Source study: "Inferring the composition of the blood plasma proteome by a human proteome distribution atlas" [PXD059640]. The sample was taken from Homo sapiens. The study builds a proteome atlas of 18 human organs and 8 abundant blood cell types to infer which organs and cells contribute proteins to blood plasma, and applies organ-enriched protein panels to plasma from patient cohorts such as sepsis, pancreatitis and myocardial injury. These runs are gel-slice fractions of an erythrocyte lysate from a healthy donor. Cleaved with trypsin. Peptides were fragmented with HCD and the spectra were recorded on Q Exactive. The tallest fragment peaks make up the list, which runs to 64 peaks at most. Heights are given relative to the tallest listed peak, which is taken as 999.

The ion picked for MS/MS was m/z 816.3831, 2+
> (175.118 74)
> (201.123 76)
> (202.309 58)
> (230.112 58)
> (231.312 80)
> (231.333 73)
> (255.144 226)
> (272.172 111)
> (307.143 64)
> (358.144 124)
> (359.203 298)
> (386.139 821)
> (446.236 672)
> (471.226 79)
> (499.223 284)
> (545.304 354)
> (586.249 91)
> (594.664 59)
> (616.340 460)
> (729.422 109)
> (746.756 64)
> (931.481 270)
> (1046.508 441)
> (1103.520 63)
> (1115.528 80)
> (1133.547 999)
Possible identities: {"C(+39.99)ELLSDDSLAVSSPR": 0.70}
Explained peaks:
ion	m/z
y11+	1133.547
b3+	386.139
y4+	446.236
y6+	616.340
y10+	1046.508
y5+	545.304
y3+	359.203
b4+	499.223
y9+	931.481
y2-NH3+	255.144
a3+	358.144
y2+	272.172
y7+	729.422
b5+	586.249
y11-H2O+	1115.528
a4+	471.226
internal-LS	201.123
y1+	175.118